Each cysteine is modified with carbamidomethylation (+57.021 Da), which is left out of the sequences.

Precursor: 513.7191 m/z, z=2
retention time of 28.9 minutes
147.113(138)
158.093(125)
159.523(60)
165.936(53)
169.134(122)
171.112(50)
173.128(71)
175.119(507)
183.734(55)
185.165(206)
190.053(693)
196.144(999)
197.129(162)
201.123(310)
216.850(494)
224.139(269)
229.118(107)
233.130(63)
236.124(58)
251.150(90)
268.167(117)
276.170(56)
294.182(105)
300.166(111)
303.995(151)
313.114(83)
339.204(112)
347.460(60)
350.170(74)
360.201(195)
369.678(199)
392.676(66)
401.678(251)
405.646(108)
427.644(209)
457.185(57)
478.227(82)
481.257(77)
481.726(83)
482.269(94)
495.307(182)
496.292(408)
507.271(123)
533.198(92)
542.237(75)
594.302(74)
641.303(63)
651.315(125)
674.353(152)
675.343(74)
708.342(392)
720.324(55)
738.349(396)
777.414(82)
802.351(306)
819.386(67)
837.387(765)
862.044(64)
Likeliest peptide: (+42.01)-M(+15.99)EGGSFGAGR (0.99)
Modified residues: acetylation on the N-terminus and oxidation on M1
Chemical formula: C41H63N13O16S
Precursor mass error: +0.0 ppm
Explained intensity: 29%
Backbone bonds with an ion: 7 of 9
Protein match: Synaptogyrin-3 (SYNGR3, A2VE58)
Fragment annotation:
147.113(138) none
158.093(125) y1-NH3
159.523(60) none
165.936(53) none
169.134(122) none
171.112(50) none
173.128(71) none
175.119(507) y1
183.734(55) none
185.165(206) none
190.053(693) b1
196.144(999) none
197.129(162) none
201.123(310) none
216.850(494) none
224.139(269) none
229.118(107) none
233.130(63) none
236.124(58) none
251.150(90) none
268.167(117) none
276.170(56) none
294.182(105) none
300.166(111) none
303.995(151) none
313.114(83) none
339.204(112) none
347.460(60) none
350.170(74) none
360.201(195) y4
369.678(199) none
392.676(66) none
401.678(251) none
405.646(108) none
427.644(209) none
457.185(57) none
478.227(82) none
481.257(77) none
481.726(83) none
482.269(94) none
495.307(182) none
496.292(408) none
507.271(123) y5
533.198(92) none
542.237(75) none
594.302(74) y6
641.303(63) none
651.315(125) y7
674.353(152) none
675.343(74) none
708.342(392) y8
720.324(55) none
738.349(396) none
777.414(82) none
802.351(306) none
819.386(67) y9-H2O
837.387(765) y9
862.044(64) none

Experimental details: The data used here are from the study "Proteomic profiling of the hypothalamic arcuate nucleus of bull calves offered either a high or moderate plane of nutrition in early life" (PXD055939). Species sampled: Bos taurus. Sample details: material: hypothalamic arcuate nucleus. Peptides were produced with trypsin as the protease. Instrument: Q Exactive HF; fragmentation: HCD.